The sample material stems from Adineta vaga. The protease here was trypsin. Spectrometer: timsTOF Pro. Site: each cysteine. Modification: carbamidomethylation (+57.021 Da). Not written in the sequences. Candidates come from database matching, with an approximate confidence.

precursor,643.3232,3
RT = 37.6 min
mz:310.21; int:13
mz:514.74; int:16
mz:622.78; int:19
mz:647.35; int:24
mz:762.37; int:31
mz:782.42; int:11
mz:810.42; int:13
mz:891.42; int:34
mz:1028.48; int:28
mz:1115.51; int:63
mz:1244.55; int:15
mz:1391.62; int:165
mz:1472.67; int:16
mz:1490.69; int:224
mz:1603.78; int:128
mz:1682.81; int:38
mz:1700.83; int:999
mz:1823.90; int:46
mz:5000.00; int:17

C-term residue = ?
Arginine, R.

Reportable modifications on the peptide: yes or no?
The answer is no.

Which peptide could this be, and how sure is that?
NLPLVFESHEDQESKR, probability 99%

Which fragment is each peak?
  310.21 int(PLV)
  514.74 y8++
  622.78 y10++
  647.35 y5
  762.37 y6
  891.42 y7
  1028.48 y8
  1115.51 y9
  1244.55 y10
  1391.62 y11
  1472.67 y12-H2O
  1490.69 y12
  1603.78 y13
  1682.81 y14-H2O
  1700.83 y14

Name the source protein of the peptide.
Translation initiation factor eIF-4E (B2ZF70), residues 216 to 231.

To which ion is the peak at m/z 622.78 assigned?
At m/z 622.78 the ion is y10++, which denotes the last 10 residues (ESHEDQESKR), charge 2+.

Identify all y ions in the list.
y5, y6, y7, y8, y9, y10, y11, y12, y13 and y14.